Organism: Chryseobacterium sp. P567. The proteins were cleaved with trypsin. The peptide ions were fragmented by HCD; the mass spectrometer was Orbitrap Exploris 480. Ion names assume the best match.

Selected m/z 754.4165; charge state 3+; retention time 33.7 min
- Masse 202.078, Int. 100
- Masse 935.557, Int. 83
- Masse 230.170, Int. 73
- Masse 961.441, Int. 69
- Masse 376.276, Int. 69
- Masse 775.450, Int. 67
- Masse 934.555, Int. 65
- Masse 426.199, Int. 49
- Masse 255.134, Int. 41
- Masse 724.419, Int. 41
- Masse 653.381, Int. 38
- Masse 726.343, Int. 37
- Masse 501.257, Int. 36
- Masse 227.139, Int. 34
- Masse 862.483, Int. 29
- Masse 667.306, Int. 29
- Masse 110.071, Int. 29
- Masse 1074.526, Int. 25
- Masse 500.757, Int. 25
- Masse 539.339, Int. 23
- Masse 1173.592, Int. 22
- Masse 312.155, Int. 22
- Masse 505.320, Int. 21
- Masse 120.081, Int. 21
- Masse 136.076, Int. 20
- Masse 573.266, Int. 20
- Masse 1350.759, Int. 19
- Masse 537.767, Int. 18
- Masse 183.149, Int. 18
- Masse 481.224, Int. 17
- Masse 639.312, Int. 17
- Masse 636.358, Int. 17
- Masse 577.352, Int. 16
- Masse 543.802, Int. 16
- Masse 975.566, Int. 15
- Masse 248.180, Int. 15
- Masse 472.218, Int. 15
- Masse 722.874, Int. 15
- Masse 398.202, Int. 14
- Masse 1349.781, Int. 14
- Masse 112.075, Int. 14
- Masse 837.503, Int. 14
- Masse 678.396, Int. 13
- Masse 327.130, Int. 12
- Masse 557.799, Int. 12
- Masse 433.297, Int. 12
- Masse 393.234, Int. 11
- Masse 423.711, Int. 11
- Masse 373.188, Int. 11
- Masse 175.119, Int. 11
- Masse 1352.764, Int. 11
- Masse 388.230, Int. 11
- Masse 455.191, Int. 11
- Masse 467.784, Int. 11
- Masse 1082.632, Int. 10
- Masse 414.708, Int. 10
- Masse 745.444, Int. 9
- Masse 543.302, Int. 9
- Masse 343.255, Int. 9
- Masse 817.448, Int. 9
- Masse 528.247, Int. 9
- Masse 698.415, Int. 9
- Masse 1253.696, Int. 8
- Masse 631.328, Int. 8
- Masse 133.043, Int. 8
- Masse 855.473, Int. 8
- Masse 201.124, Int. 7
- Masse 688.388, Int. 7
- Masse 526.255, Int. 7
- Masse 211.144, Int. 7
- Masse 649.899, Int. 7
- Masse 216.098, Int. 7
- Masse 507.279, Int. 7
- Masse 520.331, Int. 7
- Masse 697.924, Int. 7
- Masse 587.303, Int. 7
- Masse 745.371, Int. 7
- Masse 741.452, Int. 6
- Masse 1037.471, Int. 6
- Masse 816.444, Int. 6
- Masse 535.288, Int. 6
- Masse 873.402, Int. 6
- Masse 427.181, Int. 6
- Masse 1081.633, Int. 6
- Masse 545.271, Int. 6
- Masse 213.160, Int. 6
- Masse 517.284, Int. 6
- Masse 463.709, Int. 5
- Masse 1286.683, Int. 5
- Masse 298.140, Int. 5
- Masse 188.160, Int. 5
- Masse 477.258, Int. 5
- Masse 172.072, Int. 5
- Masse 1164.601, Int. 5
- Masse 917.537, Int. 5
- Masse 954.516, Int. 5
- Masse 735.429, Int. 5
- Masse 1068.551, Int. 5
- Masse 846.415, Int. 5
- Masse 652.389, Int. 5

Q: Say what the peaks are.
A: intact tag 230.170, y1 376.276, y6 2+ 388.230, y2 433.297, b3 517.284, y3 520.331, y4 577.352, b4 631.328, y5 678.396, b5 745.371, y6 775.450, b6 846.415, y7 862.483, b7 961.441, y8 975.566, b8 1074.526, b9 1173.592, b10 1286.683

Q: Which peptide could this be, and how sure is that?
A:
1. [TMT6plex]-ASENNTDIVLLSPTGSGK[TMT6plex]	firm, 99%

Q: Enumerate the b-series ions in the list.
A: b3, b4, b5, b6, b7, b8, b9 and b10.

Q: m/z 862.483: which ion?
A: Ion y7 is the peak at m/z 862.483: the last 7 residues (SPTGSGK), charge 1+.

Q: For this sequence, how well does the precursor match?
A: The computed m/z is 754.4178; the error is therefore -1.8 ppm.

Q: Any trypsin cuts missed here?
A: No.